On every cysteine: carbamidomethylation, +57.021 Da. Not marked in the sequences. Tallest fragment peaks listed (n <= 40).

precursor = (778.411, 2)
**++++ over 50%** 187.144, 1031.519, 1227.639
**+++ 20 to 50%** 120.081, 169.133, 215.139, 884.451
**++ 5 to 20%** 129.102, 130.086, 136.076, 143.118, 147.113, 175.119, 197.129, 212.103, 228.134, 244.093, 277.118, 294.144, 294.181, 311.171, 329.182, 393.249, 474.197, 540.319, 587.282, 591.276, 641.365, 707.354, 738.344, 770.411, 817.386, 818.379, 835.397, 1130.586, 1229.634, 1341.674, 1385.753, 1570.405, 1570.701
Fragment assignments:
ion	m/z
y1	147.113
y2	294.181
y3	393.249
y4	540.319
y5	641.365
y6	770.411
y7	884.451
y8	1031.519
y9	1130.586
y10	1227.639
y11	1341.674
b2	215.139
b3	329.182
y1-18	129.102
y1-17	130.086
b2-18	197.129
b3-18	311.171
a2	187.144
int NP	212.103
int LN	228.134
int NE	244.093
int PVFNE	587.282
F immonium	120.081
Assignment: TLNPVFNETFVFK
How sure: 99%
Calculated monoisotopic mass: 1554.8082 Da
Backbone bonds with an ion: 11 of 12
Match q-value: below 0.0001

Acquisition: Sampled organism(s): Schistosoma mansoni. The sample: material: esophageal fragment; time: adult, 45 days after mouse infection. Cleaved with trypsin.